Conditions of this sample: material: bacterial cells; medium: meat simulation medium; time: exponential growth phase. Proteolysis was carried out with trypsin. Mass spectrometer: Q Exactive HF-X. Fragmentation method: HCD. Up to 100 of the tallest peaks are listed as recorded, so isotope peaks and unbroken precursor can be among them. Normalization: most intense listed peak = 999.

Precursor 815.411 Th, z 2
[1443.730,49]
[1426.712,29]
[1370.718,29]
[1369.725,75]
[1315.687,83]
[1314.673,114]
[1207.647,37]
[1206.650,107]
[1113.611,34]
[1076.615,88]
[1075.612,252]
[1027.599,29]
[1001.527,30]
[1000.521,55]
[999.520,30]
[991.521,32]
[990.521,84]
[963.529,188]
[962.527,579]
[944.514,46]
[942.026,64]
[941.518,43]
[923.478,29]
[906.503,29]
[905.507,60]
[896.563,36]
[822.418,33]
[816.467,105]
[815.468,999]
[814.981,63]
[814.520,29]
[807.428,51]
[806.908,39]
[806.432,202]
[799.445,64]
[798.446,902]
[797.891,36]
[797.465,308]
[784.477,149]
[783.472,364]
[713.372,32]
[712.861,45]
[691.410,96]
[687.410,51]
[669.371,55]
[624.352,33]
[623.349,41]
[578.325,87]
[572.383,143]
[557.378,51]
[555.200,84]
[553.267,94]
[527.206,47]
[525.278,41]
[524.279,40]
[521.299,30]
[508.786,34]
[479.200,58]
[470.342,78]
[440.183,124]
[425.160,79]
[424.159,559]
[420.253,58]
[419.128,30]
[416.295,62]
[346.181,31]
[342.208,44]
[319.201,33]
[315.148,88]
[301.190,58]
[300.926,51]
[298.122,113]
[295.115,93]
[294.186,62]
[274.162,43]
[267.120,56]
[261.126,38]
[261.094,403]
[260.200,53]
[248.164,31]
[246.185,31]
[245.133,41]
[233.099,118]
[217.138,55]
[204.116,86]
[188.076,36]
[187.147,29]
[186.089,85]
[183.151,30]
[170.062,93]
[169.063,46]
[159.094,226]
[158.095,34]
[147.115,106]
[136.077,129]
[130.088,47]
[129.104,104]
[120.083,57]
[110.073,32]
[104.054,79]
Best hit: MEYMIGVDLGTTATK, 99%
Bonds covered: 13 of 14
Observed mass: 1628.807 Da
Residues whose order the peaks leave open: M1-E2
Fragment assignments: 104.054 Imm-M, 129.104 y1-H2O, 130.088 y1-NH3, 136.077 Imm-Y, 147.115 y1, 233.099 a2, 248.164 y2, 261.094 b2, 301.190 y3-H2O, 319.201 y3, 420.253 y4, 424.159 b3, 425.160 b3 isotope, 521.299 y5, 527.206 a4, 555.200 b4, 578.325 y6, 691.410 y7, 806.432 y8, 807.428 y8 isotope, 905.507 y9, 906.503 y9 isotope, 944.514 y10-H2O, 962.527 y10, 963.529 y10 isotope, 1075.612 y11, 1076.615 y11 isotope, 1206.650 y12, 1207.647 y12 isotope, 1369.725 y13, 1370.718 y13 isotope